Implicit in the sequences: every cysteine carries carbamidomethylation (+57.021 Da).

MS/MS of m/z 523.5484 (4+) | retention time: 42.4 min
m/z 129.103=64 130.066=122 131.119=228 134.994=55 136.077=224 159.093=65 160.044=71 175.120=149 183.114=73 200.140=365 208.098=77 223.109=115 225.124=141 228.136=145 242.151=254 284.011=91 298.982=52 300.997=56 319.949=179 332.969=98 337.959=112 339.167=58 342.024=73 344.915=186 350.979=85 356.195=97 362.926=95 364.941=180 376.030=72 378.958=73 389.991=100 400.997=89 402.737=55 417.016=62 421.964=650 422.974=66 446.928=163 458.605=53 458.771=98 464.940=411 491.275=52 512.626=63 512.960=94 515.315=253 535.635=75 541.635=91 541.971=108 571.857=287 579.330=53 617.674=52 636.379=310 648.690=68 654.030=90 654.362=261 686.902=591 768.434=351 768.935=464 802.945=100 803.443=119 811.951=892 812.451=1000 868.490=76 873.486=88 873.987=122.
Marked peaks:
* 175.120 = y1
* 458.771 = y7++
* 515.315 = y8++
* 571.857 = y9++
* 636.379 = y10++
* 686.902 = y11++
* 768.434 = y12++
* 512.626 = y12+++
* 811.951 = y13++
* 541.635 = y13+++
* 868.490 = y14++
* 579.330 = y14+++
* 242.151 = b2
* 356.195 = b3
* 802.945 = y13-H2O++
* 803.443 = y13-NH3++
* 225.124 = b2-NH3
* 339.167 = b3-NH3
* 136.077 = Imm-Y
* 512.960 = y12+++ isotope
* 541.971 = y13+++ isotope
* 768.935 = y12++ isotope
* 812.451 = y13++ isotope
Candidates, best first:
* LQNLSYTEILKIRQSER | almost certain, 99%
Modifications: none; Chemical formula: C91H155N27O29; Monoisotopic mass: 2090.1484 Da; Precursor error: +7.7 ppm; Intensity explained: 53%; Backbone bonds with an ion: 10 of 16; Protein match: Engulfment and cell motility protein 1 (ELMO1, Q92556); Location: 506-522; Protein's organism: Homo sapiens; Precursor neutral mass: 2090.164 Da; Residues whose order the peaks leave open: L1-Q2, K11-E16

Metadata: Sample organism: Homo sapiens. Cleavage enzyme: trypsin. The experiment used HCD for fragmentation.